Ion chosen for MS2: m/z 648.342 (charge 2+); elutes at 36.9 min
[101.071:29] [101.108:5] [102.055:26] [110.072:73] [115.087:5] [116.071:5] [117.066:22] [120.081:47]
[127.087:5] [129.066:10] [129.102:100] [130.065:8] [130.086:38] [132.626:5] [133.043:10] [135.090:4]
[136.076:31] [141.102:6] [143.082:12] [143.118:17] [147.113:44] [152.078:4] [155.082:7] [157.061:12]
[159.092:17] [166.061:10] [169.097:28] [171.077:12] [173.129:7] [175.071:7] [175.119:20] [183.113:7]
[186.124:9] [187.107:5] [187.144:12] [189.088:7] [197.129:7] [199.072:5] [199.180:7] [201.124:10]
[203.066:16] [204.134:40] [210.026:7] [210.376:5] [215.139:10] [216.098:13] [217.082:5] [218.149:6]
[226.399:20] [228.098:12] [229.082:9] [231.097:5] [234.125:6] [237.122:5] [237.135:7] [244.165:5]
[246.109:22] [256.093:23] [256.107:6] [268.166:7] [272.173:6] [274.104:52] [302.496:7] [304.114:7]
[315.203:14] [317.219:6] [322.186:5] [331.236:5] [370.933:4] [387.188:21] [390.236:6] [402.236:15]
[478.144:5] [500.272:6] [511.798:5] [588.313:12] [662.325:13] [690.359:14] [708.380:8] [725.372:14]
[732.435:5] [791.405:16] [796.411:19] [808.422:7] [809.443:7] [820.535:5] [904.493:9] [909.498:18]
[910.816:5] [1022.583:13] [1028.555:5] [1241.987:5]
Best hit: [Carbamidomethyl]-SEILAHWSPAK 0.70
Peak assignments: 101.108 (immonium K); 102.055 (immonium E); 110.072 (immonium H); 117.066 (a1); 129.102 (y1-H2O); 130.086 (y1-NH3); 147.113 (y1); 159.092 (immonium W); 201.124 (y2-NH3); 218.149 (y2); 246.109 (a2); 256.093 (b2-H2O); 274.104 (b2); 315.203 (y3); 322.186 (int(LAH)); 387.188 (b3); 402.236 (y4); 500.272 (b4); 511.798 (y9^2); 588.313 (y5); 690.359 (b6-H2O); 725.372 (y6); 796.411 (y7); 909.498 (y8); 1022.583 (y9)

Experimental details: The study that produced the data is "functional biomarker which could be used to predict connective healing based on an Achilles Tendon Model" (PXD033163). Sample origin: Homo sapiens. Experimental condition: material: Achilles tendon biopsy; clinical group: acute Achilles tendon rupture; method: C18 nanoLC, Q Exactive HF, data-dependent HCD. Digestion enzyme: trypsin. Method used for fragmentation: HCD.